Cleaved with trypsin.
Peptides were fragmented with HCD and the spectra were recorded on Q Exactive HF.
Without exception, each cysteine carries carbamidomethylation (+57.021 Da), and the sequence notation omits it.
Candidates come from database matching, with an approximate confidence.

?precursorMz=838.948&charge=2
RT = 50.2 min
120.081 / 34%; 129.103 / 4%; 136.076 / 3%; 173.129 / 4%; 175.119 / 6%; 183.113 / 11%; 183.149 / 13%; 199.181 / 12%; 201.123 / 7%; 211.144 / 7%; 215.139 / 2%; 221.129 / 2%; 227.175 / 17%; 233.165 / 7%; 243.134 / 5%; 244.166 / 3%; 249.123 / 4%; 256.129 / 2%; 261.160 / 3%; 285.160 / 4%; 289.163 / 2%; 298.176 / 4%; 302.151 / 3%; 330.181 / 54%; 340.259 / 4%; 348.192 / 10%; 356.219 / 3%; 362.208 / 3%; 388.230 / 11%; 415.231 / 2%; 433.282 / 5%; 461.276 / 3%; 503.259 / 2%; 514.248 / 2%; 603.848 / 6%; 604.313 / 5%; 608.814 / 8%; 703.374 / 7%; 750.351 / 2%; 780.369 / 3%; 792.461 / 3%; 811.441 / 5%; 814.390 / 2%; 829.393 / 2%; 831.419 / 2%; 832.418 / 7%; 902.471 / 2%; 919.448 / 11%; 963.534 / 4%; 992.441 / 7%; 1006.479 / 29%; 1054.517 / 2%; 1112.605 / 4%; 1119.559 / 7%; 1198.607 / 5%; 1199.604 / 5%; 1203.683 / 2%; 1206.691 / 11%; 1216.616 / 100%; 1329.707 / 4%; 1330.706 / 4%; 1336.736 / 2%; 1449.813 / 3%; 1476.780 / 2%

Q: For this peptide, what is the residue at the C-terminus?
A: Residue: arginine (R).

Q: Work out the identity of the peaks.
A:
175.119	y1+
289.163	y2+
388.230	y3+
503.259	y4+
604.313	y5+
703.374	y6+
832.418	y7+
919.448	y8+
1006.479	y9+
1119.559	y10+
1216.616	y11+
608.814	y11++
1329.707	y12+
1476.780	y13+
201.123	b2+
348.192	b3+
461.276	b4+
1198.607	y11-H2O+
1199.604	y11-NH3+
183.113	b2-H2O+
330.181	b3-H2O+
173.129	a2+
433.282	a4+
183.149	int(LP-CO)
211.144	int(LP)
221.129	int(TF-CO)
233.165	int(FL-CO)
249.123	int(TF)
261.160	int(FL)
298.176	int(PIS)
362.208	int(TFL)
514.248	int(PISSE)
120.081	Imm-F
1330.706	y12+ isotope

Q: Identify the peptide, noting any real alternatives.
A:
1. VTFLPISSEVTDVNR - very high, 99%

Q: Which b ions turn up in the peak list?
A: b2, b3 and b4.

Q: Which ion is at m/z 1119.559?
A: The peak at m/z 1119.559 is y10+: the last 10 residues (ISSEVTDVNR), charge 1+.

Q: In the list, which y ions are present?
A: y1, y2, y3, y4, y5, y6, y7, y8, y9, y10, y11, y12 and y13.